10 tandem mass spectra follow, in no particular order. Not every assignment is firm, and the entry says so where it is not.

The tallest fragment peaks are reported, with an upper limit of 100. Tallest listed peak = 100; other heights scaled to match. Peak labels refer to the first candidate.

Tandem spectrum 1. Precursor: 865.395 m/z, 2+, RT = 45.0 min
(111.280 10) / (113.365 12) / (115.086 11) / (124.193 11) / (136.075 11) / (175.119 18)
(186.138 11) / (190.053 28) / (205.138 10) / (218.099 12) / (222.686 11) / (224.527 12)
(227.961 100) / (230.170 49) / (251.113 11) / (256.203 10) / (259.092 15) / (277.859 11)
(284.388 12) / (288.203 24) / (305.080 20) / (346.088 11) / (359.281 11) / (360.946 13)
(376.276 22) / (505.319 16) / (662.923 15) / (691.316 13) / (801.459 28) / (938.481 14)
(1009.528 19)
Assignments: [(376.276, "y1 +K[+229.1629]"), (505.319, "y2 +E"), (938.481, "y6"), (190.053, "b1 +[+42.0106]-M[+15.9949]"), (305.080, "b2 +D"), (230.170, "tag ion")]
Putative peptide: [+42.0106]-M[+15.9949]DSESLAC[+57.0215]SSVEK[+229.1629], 0.95
Modifications: acetylation on the N-terminus, oxidation on M1, carbamidomethylation on C8 and a TMT 6/10/11-plex tag on K13 | Explained intensity: 26% | Source protein: GH10162p (Sou, Q9W2N5) | Measured neutral mass: 1728.775 Da

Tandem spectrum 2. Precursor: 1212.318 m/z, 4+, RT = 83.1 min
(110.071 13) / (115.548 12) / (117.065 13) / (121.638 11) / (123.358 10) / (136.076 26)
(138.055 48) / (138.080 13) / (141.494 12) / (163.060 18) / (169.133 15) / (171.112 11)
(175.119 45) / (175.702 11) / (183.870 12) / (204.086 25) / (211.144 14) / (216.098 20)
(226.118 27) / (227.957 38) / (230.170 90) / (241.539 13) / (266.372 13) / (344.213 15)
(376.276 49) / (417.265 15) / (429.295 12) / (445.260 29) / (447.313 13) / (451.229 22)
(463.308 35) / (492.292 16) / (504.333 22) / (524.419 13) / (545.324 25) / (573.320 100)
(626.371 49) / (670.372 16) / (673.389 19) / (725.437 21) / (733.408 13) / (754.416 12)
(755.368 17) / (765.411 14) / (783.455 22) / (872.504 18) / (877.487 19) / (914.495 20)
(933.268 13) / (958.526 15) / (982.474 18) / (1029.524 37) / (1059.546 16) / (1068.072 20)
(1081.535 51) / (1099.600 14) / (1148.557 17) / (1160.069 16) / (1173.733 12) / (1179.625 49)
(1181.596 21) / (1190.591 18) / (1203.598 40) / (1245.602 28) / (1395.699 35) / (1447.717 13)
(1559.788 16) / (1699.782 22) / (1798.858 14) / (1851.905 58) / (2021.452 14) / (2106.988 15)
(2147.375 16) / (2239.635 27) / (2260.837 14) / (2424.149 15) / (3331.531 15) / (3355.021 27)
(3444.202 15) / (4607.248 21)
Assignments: -
Putative peptide: no peptide assigned
Measured neutral mass: 4845.243 Da

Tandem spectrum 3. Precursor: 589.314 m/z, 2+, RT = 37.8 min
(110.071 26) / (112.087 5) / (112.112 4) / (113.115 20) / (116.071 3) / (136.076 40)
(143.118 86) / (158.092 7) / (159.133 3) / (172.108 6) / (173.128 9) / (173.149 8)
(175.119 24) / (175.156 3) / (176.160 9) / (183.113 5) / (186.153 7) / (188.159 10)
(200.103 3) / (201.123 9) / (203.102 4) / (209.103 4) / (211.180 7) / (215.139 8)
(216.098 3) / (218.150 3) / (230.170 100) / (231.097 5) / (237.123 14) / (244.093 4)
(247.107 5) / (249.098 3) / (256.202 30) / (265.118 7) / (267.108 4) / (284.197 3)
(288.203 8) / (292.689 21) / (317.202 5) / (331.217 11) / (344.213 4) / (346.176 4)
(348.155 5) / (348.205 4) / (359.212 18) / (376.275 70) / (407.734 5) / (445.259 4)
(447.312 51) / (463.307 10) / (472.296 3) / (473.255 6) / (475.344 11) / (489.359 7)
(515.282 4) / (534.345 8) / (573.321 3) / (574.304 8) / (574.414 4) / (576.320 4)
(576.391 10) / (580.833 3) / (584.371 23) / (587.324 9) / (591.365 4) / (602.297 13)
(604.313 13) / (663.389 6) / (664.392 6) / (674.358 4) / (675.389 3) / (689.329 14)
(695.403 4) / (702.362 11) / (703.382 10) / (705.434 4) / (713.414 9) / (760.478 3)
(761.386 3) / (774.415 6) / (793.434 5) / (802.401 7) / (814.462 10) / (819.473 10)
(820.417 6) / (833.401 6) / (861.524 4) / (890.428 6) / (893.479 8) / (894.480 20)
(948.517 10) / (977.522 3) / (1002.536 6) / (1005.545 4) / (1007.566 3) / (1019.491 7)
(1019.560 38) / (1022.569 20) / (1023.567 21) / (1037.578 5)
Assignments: [(175.119, "y1 +R"), (344.213, "b1 +[+229.1629]-N"), (573.321, "b4 +SAA"), (702.362, "b5 +E"), (833.401, "b6 +M"), (158.092, "y1-17"), (112.087, "R-17 immonium"), (230.170, "tag ion")]
Putative peptide: [+229.1629]-NSAAEMVAR, 0.55; anything else, 0.45
Measured neutral mass: 1176.613 Da

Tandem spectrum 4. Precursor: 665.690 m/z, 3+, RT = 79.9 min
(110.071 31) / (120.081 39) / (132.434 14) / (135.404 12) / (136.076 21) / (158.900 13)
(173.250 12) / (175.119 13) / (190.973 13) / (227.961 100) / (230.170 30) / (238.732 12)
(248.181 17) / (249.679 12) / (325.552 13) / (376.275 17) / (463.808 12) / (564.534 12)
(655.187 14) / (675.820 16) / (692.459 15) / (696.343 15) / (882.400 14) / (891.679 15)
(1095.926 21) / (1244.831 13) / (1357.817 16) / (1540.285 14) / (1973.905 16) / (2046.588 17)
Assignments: -
Putative peptide: no reliable match
Measured neutral mass: 1994.048 Da

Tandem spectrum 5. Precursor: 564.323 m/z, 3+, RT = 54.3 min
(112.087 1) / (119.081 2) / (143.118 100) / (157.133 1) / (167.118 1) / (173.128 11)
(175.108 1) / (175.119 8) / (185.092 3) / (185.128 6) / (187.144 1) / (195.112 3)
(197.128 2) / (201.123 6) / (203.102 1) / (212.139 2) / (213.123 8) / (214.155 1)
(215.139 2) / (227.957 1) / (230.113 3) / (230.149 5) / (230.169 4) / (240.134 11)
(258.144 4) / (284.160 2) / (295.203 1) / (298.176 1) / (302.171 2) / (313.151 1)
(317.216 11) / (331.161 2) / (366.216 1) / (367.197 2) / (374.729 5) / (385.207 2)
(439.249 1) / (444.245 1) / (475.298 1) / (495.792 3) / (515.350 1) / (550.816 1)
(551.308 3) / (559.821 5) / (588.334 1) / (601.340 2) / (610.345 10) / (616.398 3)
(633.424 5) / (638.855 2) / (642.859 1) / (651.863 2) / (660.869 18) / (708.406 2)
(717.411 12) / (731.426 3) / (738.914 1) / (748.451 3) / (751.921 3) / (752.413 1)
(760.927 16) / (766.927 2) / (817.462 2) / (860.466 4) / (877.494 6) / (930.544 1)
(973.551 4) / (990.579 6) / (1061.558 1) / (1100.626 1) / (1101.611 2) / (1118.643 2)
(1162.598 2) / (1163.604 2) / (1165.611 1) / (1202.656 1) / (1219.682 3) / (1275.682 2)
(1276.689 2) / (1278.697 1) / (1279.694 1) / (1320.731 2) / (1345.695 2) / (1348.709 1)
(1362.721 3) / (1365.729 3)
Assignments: [(633.424, "y3 +TRK[+229.1629]"), (317.216, "y3(2+)"), (748.451, "y4 +D"), (374.729, "y4(2+)"), (877.494, "y5 +E"), (439.249, "y5(2+)"), (515.350, "y2-17"), (616.398, "y3-17"), (731.426, "y4-17"), (366.216, "y4-17(2+)"), (860.466, "y5-17"), (112.087, "R-17 immonium"), (230.169, "tag ion")]
Putative peptide: [+229.1629]-EGLREEDTRK[+229.1629], 0.30; anything else, 0.70
Measured neutral mass: 1689.947 Da

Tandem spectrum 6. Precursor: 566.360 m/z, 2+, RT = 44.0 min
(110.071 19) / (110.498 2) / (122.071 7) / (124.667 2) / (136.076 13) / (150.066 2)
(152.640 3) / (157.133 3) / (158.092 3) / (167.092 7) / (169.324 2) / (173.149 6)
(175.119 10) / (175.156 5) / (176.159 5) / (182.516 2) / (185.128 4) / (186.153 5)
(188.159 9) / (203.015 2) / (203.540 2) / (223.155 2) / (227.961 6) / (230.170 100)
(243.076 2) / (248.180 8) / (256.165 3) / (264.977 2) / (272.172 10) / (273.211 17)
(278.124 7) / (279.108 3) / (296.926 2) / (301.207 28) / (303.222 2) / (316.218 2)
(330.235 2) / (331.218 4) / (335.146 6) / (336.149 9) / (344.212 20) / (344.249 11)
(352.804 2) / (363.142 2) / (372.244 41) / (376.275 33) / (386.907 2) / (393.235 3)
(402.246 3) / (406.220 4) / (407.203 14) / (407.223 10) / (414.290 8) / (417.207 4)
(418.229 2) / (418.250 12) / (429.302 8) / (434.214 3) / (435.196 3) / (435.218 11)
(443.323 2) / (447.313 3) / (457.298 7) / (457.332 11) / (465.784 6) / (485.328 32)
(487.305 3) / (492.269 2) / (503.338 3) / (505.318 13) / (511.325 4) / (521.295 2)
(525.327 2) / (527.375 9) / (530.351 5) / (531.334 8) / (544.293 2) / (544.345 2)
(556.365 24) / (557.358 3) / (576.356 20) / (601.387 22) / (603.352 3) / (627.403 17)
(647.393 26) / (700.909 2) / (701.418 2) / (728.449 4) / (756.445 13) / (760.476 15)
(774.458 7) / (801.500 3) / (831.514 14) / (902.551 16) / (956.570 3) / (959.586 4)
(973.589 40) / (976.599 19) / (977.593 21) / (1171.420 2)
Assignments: [(376.275, "y1 +K[+229.1629]"), (505.318, "y2 +E"), (576.356, "y3 +A"), (647.393, "y4 +A"), (760.476, "y5 +L"), (831.514, "y6 +A"), (301.207, "b1 +[+229.1629]-A"), (372.244, "b2 +A"), (485.328, "b3 +L"), (556.365, "b4 +A"), (627.403, "b5 +A"), (756.445, "b6 +E"), (487.305, "y2-18"), (273.211, "a1"), (344.249, "a2"), (457.332, "a3"), (728.449, "a6"), (557.358, "precursor-18(2+)"), (256.165, "ALA internal"), (230.170, "tag ion")]
Putative peptide: [+229.1629]-AALAAEK[+229.1629], 0.90
Modifications: a TMT 6/10/11-plex tag on the N-terminus and a TMT 6/10/11-plex tag on K7 | Explained intensity: 46% | Source protein: Large ribosomal subunit protein uL4 (RpL4, P09180) | Measured neutral mass: 1130.705 Da

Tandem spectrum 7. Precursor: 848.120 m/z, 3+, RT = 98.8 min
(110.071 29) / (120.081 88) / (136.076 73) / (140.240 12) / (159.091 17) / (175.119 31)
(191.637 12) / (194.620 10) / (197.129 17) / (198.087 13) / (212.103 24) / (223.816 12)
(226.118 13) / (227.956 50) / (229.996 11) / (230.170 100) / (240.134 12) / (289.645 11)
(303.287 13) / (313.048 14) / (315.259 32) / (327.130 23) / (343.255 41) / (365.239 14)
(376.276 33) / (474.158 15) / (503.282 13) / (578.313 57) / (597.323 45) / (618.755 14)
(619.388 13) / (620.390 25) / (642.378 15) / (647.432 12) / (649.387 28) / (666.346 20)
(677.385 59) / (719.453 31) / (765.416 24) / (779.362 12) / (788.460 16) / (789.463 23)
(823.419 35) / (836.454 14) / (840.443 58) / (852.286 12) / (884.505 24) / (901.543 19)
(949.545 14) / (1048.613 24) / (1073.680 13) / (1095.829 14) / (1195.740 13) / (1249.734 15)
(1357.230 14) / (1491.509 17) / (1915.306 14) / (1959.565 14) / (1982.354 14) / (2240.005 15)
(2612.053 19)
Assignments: [(175.119, "y1 +R"), (788.460, "y7"), (901.543, "y8 +I"), (1048.613, "y9 +F"), (578.313, "b3 +[+229.1629]-YAN"), (677.385, "b4 +V"), (840.443, "b5 +Y"), (823.419, "b5-17"), (365.239, "a1"), (649.387, "a4"), (327.130, "PND internal"), (120.081, "F immonium"), (136.076, "Y immonium"), (230.170, "tag ion")]
Putative peptide: [+229.1629]-YANVYPNDQSLFINVSSLLR, 0.90
Modifications: a TMT 6/10/11-plex tag on the N-terminus | Explained intensity: 42% | Source protein: Ataxin-10 (Atxn10, B7YZJ4) | Measured neutral mass: 2541.338 Da

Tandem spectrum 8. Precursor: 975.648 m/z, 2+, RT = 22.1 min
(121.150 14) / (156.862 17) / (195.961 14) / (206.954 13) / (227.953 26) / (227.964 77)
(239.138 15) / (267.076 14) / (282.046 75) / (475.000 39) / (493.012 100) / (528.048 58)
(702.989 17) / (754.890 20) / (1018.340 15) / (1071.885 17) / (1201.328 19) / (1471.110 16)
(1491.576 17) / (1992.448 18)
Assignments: -
Putative peptide: no peptide assigned
Measured neutral mass: 1949.281 Da

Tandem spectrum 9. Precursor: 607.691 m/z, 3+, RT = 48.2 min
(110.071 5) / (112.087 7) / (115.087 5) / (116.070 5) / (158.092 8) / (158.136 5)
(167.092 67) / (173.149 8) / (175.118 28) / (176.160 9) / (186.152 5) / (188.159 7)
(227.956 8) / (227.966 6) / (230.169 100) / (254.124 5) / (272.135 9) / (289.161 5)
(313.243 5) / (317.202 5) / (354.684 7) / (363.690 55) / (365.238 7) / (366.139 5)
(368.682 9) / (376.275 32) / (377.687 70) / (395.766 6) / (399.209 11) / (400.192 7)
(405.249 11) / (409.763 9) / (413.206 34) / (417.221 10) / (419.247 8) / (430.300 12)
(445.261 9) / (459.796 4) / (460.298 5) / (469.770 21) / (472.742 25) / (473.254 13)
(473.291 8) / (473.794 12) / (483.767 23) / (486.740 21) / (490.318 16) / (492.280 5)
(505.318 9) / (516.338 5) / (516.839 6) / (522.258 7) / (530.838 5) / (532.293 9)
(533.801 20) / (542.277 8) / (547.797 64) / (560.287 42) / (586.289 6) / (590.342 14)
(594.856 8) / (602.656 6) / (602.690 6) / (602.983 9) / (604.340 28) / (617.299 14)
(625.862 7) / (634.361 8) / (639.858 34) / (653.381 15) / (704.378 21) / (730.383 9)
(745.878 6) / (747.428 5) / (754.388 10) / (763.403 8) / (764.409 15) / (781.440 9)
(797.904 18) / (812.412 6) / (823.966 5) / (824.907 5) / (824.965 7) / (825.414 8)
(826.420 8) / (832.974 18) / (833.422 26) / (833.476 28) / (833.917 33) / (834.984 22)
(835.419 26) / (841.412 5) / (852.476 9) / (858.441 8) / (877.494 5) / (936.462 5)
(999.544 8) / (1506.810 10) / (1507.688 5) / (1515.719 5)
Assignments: -
Putative peptide: no confident match
Measured neutral mass: 1820.051 Da

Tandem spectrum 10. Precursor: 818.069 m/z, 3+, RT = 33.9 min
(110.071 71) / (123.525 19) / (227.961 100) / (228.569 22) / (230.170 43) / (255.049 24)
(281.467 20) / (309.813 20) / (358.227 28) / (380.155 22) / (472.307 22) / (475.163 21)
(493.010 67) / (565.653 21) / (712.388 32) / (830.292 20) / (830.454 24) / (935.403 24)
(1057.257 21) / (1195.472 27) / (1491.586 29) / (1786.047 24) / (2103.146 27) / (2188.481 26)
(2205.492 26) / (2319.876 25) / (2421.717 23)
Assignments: -
Putative peptide: no reliable match
Measured neutral mass: 2451.185 Da

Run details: The sample derives from Drosophila melanogaster. 18-24 h embryos lysed in NP40 buffer; anti-HA magnetic bead IP; methanol/chloroform precipitation, trypsin digestion, TMT10plex labelling, pooled; MudPIT (C18/SCX) nanoLC-MS/MS with data-dependent HCD on Orbitrap. Recorded for this sample: material: embryos; time: 18-24 h after egg laying; extract: anti-HA immunoprecipitation; mixed conditions: BRWD3-HA IP and Oregon-R control IP, 3 replicates each. Enzyme used for proteolysis: trypsin. The instrument was Orbitrap Fusion, and the fragmentation method was HCD.